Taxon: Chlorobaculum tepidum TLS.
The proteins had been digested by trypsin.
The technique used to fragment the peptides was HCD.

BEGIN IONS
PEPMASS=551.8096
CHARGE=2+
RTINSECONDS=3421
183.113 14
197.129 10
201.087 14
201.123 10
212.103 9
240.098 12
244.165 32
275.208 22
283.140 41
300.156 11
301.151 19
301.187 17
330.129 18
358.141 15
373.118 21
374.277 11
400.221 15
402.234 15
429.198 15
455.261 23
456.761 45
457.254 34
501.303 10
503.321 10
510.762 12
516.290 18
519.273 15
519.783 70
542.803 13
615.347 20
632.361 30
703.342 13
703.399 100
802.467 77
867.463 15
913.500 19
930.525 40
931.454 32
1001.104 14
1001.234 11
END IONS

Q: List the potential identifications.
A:
1. ATQVAEEVKK (confidence 0.99)

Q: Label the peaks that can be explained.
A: 201.087: int(AE) | 275.208: y2 | 283.140: b3-H2O | 300.156: int(VAE) | 301.151: b3 | 330.129: int(AEE) | 374.277: y3 | 400.221: b4 | 429.198: int(VAEE) | 456.761: y8-H2O^2 | 457.254: y8-NH3^2 | 503.321: y4 | 516.290: y9^2 | 542.803: precursor-H2O^2 | 632.361: y5 | 703.399: y6 | 802.467: y7 | 913.500: y8-NH3 | 930.525: y8

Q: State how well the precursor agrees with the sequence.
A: theoretical_mz=551.8088; error=+1.5 ppm.

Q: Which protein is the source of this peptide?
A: ATPase, ParA family (CT1852, Q8KBD6), residues 194 to 203.

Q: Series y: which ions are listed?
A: y2, y3, y4, y5, y6, y7, y8 and y9.

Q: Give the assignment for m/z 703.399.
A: Assignment for m/z 703.399: y6, i.e. the last 6 residues (AEEVKK), charge 1+.